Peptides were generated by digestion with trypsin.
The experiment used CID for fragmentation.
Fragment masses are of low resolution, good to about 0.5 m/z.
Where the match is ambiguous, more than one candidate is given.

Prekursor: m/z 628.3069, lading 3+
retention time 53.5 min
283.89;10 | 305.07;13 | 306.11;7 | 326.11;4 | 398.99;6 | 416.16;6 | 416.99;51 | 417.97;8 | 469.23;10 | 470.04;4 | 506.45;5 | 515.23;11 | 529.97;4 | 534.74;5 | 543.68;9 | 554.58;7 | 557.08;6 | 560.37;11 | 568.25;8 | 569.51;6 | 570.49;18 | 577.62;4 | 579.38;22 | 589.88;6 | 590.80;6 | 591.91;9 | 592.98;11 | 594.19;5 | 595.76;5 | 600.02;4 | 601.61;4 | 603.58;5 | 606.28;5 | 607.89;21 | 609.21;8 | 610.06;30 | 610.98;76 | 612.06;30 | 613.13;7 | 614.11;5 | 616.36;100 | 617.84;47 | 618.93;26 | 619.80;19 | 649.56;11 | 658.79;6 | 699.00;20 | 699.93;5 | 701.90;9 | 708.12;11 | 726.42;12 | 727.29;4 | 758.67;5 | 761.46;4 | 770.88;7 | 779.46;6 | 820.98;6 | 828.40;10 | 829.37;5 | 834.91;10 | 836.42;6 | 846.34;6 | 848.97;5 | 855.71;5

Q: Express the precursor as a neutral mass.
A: With 1.00728 as the proton mass, (m/z − 1.00728) × 3 = 1881.899 Da.

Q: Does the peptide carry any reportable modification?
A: Nope.

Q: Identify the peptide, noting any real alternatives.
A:
1) GEYIVDHNTGAGTVFFR - 0.98

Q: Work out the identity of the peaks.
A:
305.07 → y2-17
469.23 → y3
470.04 → y3 isotope
515.23 → b9^2
543.68 → b10^2
568.25 → y4
570.49 → b11-18^2
579.38 → b11^2
607.89 → b12^2
699.00 → b14-18^2
708.12 → b14^2
726.42 → y6
727.29 → y6 isotope
779.46 → y7-18
848.97 → y15^2

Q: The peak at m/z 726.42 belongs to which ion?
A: The peak at m/z 726.42 comes from y6, that is, the last 6 residues (GTVFFR), charge 1+.

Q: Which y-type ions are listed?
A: y3, y4, y6 and y15.